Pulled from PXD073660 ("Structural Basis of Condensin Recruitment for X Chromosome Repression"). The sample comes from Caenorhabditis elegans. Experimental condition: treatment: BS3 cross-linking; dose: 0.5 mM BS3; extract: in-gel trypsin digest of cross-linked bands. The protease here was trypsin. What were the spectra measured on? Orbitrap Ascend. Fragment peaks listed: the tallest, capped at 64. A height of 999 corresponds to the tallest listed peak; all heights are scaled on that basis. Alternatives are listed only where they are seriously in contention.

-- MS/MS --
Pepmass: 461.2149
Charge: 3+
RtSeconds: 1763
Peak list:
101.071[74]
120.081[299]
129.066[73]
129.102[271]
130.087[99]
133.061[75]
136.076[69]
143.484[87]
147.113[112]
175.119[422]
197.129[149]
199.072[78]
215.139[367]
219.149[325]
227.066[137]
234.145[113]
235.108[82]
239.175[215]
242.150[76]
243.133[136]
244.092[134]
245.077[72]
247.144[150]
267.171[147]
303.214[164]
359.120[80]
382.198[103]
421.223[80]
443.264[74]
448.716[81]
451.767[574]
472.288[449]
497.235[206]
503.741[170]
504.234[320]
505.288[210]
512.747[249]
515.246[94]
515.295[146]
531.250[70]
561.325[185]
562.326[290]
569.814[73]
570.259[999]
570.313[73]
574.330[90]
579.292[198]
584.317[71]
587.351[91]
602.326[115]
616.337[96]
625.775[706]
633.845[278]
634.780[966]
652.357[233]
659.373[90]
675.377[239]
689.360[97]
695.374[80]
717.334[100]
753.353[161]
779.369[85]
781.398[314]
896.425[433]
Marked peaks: 101.07 (Imm-Q) | 120.08 (Imm-F) | 175.12 (y1) | 215.14 (a2) | 227.07 (int. ED-H2O) | 243.13 (b2) | 244.09 (int. DQ) | 245.08 (int. ED) | 303.21 (y2) | 359.12 (int. DQD) | 382.20 (y5-H2O²⁺) | 448.72 (y6²⁺) | 503.74 (y7-H2O²⁺) | 504.23 (y7-NH3²⁺) | 505.29 (y3) | 512.75 (y7²⁺) | 570.26 (y8²⁺) | 625.78 (y9-H2O²⁺) | 634.78 (y9²⁺) | 652.36 (y4) | 781.40 (y5) | 896.43 (y6)
Putative peptide: IEDQDEFW(+15.99)KR
P(correct): 0.90
Modified residues: oxidation on W8
Precursor mass error: -5.9 ppm
Matched intensity: 52%
Backbone bonds with an ion: 9 of 9
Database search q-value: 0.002
Protein: Condensin complex subunit dpy-26 (dpy-26, G5EGE9)
Position in protein: 1198-1207
Protein's organism: Caenorhabditis elegans